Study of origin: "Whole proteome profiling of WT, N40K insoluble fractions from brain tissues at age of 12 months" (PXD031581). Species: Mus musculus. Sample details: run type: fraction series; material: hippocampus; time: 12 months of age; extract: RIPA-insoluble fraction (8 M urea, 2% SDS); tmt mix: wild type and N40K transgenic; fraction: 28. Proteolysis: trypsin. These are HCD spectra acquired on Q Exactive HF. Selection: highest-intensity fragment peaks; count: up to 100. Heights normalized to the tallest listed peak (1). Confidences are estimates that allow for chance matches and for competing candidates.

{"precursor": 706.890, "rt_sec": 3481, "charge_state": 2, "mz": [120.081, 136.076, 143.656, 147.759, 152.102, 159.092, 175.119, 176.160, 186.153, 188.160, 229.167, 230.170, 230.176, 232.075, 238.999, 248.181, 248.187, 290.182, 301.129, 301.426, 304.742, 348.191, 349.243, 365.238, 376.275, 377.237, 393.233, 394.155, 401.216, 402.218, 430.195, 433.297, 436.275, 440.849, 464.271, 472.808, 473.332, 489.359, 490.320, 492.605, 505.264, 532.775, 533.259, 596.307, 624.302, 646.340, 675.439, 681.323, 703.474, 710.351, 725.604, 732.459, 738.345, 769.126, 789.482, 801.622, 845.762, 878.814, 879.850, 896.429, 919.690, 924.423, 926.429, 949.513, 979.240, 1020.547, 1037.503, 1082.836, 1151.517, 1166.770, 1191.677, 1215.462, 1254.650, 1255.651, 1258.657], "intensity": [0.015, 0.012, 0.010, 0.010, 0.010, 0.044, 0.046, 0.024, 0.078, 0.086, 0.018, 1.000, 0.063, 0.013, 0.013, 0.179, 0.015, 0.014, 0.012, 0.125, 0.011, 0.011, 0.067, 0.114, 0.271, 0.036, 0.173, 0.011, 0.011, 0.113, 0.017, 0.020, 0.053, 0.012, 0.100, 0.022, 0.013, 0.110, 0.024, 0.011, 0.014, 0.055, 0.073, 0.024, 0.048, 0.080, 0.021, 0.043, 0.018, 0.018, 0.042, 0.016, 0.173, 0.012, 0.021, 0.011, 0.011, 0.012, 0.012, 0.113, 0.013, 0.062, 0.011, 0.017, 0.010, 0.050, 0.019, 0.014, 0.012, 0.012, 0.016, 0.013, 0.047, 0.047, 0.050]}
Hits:
  [TMT6plex]-YAC[Carbamidomethyl]GGWLK[TMT6plex] (prob. 50%)
  [TMT6plex]-YAC[Carbamidomethyl]GGWIK[TMT6plex] (prob. 50%)
The sequence fits with Ile and with Leu.
Precursor neutral mass: 1411.765 Da
Peak assignments (top candidate):
immonium Y: 136.076
immonium W: 159.092
intact tag: 230.170
int. GGW: 301.129
a_1+: 365.238
y_1+: 376.275
b_1+: 393.233
a_2+: 436.275
b_2+: 464.271
y_2+: 489.359
a_3+: 596.307
b_3+: 624.302
y_3+: 675.439
b_4+: 681.323
a_5+: 710.351
y_4+: 732.459
b_5+: 738.345
y_5+: 789.482
a_6+: 896.429
b_6+: 924.423
y_6+: 949.513
y_7+: 1020.547
b_7+: 1037.503